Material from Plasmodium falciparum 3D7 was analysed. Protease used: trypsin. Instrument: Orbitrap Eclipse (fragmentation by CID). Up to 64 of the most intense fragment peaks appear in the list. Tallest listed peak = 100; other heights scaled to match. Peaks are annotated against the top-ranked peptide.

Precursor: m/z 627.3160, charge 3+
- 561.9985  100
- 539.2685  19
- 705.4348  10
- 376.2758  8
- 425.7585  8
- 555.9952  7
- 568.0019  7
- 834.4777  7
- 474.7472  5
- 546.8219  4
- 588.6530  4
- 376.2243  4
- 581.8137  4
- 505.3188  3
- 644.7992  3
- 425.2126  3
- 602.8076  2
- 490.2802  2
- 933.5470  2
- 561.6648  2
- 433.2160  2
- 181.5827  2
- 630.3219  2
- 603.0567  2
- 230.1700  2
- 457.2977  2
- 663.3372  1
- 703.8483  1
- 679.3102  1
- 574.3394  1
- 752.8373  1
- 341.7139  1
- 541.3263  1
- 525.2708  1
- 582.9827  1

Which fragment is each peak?
230.1700,intact tag
341.7139,b4-H3PO4²⁺
376.2758,y1
425.2126,b5-H3PO4²⁺
457.2977,b2
474.7472,b6-H3PO4²⁺
505.3188,y2
539.2685,b7-H3PO4²⁺
574.3394,y3-H2O
644.7992,b8²⁺
663.3372,y9-H3PO4²⁺
679.3102,b9-H2O²⁺
703.8483,b10-H3PO4²⁺
705.4348,y4
752.8373,b10²⁺
834.4777,y5
933.5470,y6

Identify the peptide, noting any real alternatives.
[TMT6plex]-NLS[Phospho]RS[Phospho]VEISEK[TMT6plex]
Certainty: firm

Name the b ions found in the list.
b2, b8 and b10.

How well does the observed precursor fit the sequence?
Theoretical m/z 627.3159; mass error +0.1 ppm.